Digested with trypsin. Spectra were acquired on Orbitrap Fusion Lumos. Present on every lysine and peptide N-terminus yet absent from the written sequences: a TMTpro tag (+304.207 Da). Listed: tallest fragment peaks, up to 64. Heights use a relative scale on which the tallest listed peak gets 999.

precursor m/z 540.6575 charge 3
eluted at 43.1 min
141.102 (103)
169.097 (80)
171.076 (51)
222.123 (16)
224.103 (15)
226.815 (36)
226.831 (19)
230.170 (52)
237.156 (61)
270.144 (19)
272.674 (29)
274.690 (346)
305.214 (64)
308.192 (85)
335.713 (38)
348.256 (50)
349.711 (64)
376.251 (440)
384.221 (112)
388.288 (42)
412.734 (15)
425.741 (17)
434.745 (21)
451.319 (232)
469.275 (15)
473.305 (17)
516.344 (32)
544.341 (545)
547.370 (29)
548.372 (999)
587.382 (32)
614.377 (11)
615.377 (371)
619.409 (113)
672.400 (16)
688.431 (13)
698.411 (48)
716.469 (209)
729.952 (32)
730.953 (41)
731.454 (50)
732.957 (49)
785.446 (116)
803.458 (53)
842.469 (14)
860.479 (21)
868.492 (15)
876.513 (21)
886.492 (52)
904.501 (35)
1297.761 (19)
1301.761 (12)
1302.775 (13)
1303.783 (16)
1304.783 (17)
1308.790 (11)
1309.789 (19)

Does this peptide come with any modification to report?
No modifications to list.

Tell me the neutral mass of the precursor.
Applying (m/z − 1.00728) × 3 yields 1618.951 Da.

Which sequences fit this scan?
APAATSTPAPK, 99%

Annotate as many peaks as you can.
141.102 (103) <PA-CO internal>
169.097 (80) <PA internal>
171.076 (51) <none>
222.123 (16) <none>
224.103 (15) <none>
226.815 (36) <none>
226.831 (19) <none>
230.170 (52) <none>
237.156 (61) <none>
270.144 (19) <TPA internal>
272.674 (29) <none>
274.690 (346) <y2++>
305.214 (64) <cleaved tag>
308.192 (85) <none>
335.713 (38) <none>
348.256 (50) <a1>
349.711 (64) <none>
376.251 (440) <b1>
384.221 (112) <none>
388.288 (42) <none>
412.734 (15) <none>
425.741 (17) <none>
434.745 (21) <none>
451.319 (232) <y1>
469.275 (15) <none>
473.305 (17) <b2>
516.344 (32) <a3>
544.341 (545) <b3>
547.370 (29) <none>
548.372 (999) <y2>
587.382 (32) <a4>
614.377 (11) <none>
615.377 (371) <b4>
619.409 (113) <y3>
672.400 (16) <none>
688.431 (13) <none>
698.411 (48) <b5-H2O>
716.469 (209) <none>
729.952 (32) <none>
730.953 (41) <none>
731.454 (50) <none>
732.957 (49) <none>
785.446 (116) <b6-H2O>
803.458 (53) <b6>
842.469 (14) <none>
860.479 (21) <none>
868.492 (15) <none>
876.513 (21) <a7>
886.492 (52) <b7-H2O>
904.501 (35) <b7>
1297.761 (19) <none>
1301.761 (12) <none>
1302.775 (13) <none>
1303.783 (16) <none>
1304.783 (17) <none>
1308.790 (11) <none>
1309.789 (19) <none>

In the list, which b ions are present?
b1, b2, b3, b4, b6 and b7.